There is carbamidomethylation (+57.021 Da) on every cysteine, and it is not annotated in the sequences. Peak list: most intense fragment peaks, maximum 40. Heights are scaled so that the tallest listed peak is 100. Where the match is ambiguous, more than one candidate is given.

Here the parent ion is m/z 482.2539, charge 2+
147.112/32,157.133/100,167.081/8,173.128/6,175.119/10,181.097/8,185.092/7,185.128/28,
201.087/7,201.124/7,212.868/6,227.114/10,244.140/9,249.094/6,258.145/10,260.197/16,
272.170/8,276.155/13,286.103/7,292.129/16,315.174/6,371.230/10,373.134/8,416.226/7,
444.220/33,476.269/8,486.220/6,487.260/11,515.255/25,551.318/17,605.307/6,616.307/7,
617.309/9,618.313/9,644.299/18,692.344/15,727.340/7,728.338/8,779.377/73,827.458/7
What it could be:
* ALSSESIEK, 0.99
Mods: none; Calculated monoisotopic mass: 962.4920 Da; Matched intensity: 51%; Bonds covered: 6 of 8; Protein match: [Pyruvate dehydrogenase (acetyl-transferring)] kinase isozyme 4, mitochondrial (Pdk4, O54937); Position in protein: 366-374; Protein's organism: Rattus norvegicus; Stretches of unproven order: A1-L2, S6-I7
Assignments:
157.133 → a2
779.377 → y7
147.112 → y1
185.128 → b2
692.344 → y6
276.155 → y2
371.230 → y3-H2O
258.145 → y2-H2O
476.269 → y4
201.124 → internal-LS
605.307 → y5
173.128 → internal-LS-CO

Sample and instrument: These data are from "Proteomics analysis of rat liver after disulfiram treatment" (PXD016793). The specimen is from Rattus norvegicus. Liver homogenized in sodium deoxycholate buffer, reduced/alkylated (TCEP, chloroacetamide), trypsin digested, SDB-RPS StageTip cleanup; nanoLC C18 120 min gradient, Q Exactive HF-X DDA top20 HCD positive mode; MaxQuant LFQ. Sample details: strain: Sprague-Dawley; material: liver; treatment: disulfiram; dose: 100 mg/kg body weight; medium: standard diet; time: 12 weeks. Enzyme used for proteolysis: trypsin. Precursor fragmentation: HCD.